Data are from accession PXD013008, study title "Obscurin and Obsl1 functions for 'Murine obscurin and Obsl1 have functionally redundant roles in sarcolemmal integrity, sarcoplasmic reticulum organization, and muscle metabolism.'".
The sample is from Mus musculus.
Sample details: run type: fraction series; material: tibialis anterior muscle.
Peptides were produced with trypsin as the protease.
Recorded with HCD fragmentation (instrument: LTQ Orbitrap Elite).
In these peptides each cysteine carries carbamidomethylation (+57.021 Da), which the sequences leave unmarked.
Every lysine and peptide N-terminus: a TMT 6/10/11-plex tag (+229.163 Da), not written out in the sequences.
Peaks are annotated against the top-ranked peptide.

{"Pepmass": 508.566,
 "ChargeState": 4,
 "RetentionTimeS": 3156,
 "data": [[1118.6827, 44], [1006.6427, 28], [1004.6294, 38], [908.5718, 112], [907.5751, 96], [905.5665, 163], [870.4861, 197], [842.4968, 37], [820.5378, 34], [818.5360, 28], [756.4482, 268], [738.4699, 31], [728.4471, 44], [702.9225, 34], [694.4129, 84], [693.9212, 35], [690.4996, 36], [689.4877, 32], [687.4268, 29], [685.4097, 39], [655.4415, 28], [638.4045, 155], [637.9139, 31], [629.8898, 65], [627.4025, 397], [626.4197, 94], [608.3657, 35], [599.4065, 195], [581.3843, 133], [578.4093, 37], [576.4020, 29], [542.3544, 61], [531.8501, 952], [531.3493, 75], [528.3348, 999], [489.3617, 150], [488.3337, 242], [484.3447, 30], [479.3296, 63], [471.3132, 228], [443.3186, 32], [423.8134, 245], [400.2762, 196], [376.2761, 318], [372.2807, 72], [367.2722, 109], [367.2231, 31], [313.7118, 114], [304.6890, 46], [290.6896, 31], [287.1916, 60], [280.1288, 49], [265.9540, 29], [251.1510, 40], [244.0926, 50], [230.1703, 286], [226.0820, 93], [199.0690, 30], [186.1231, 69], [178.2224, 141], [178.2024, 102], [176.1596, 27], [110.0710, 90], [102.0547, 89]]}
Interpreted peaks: 528.3348 b4 | 531.8501 y5(2+) | 627.4025 b5 | 376.2761 y1 | 230.1703 tag ion | 756.4482 b6 | 423.8134 y3(2+) | 488.3337 y4(2+) | 471.3132 b3 | 870.4861 b7 | 400.2762 b2 | 599.4065 a5 | 638.4045 y7(2+) | 581.3843 y6(2+) | 367.2722 y2(2+) | 226.0820 internal EN-H2O | 102.0547 Imm-E | 694.4129 y8-NH3(2+) | 372.2807 a2 | 629.8898 y7-NH3(2+) | 479.3296 y4-H2O(2+) | 287.1916 b1 | 244.0926 internal EN | 728.4471 a6 | 842.4968 a7 | 693.9212 y8-H2O(2+) | 702.9225 y8(2+) | 443.3186 a3 | 687.4268 internal SELK
Match: GLAGVENVSELKK, probability 99%
Formula: C82[13C]12H162N19[15N]3O26; Matched intensity: 74%; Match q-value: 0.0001; Protein's organism: Mus musculus; Observed mass: 2030.235 Da; Stretches of unproven order: none